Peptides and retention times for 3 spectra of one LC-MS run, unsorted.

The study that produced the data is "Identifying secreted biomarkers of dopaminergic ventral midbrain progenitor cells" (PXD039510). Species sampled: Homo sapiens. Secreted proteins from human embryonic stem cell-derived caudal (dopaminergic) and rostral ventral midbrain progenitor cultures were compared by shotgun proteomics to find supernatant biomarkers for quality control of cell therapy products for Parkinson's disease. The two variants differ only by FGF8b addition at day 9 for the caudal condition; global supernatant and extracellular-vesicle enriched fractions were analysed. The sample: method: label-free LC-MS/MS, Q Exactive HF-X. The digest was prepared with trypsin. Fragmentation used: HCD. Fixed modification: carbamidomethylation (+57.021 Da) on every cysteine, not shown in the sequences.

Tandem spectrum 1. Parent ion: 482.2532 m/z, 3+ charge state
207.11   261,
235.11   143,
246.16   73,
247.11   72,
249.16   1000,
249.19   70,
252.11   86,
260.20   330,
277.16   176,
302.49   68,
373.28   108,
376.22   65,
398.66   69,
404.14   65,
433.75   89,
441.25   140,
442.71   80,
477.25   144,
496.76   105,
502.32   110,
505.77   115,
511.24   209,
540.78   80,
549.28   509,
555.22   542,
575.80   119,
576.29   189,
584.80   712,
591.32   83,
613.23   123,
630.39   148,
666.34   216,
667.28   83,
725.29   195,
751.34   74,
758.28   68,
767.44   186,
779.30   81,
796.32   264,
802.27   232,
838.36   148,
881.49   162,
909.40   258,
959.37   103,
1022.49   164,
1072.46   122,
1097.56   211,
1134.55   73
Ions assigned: 260.20 [y2], 373.28 [y3], 502.32 [y4], 767.44 [y6], 881.49 [y7], 441.25 [y7^2], 505.77 [y8^2], 1097.56 [y9], 549.28 [y9^2], 584.80 [y10^2], 666.34 [y11^2], 277.16 [b2], 1072.46 [b9], 496.76 [y8-H2O^2], 575.80 [y10-H2O^2], 576.29 [y10-NH3^2], 249.16 [a2], 207.11 [int YA-CO], 235.11 [int YA]
Candidate peptides:
* LYASENHQEILK	very strong, 99%
Elution time: 39.5 minutes

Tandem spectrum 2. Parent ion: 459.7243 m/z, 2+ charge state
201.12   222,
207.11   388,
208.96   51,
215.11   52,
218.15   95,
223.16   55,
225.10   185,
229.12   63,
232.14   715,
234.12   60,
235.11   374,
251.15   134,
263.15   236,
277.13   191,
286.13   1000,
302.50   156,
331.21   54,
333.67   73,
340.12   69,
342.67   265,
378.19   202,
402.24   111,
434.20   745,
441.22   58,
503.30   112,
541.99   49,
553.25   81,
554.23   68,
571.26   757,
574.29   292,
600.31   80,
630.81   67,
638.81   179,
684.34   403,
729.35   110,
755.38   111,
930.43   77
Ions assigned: 232.14 [y2], 434.20 [y4], 571.26 [y5], 286.13 [y5^2], 684.34 [y6], 342.67 [y6^2], 755.38 [y7], 378.19 [y7^2], 235.11 [b2], 215.11 [y2-NH3], 553.25 [y5-H2O], 554.23 [y5-NH3], 277.13 [y5-H2O^2], 333.67 [y6-H2O^2], 234.12 [b4-H2O^2], 207.11 [a2], 223.16 [int LH-CO], 225.10 [int HS], 251.15 [int LH], 340.12 [int HSD]
Candidate peptides:
* YALHSDGR	very strong, 98%
Elution time: 20.0 minutes

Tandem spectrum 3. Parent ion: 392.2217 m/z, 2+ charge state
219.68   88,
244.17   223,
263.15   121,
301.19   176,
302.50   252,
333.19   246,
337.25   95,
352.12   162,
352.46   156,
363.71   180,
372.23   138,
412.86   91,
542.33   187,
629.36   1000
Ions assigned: 244.17 [y2], 301.19 [y3], 372.23 [y4], 542.33 [y6], 629.36 [y7], 363.71 [y8^2]
Candidate peptides:
* GPSGLAGPK	very strong, 99%
Elution time: 24.1 minutes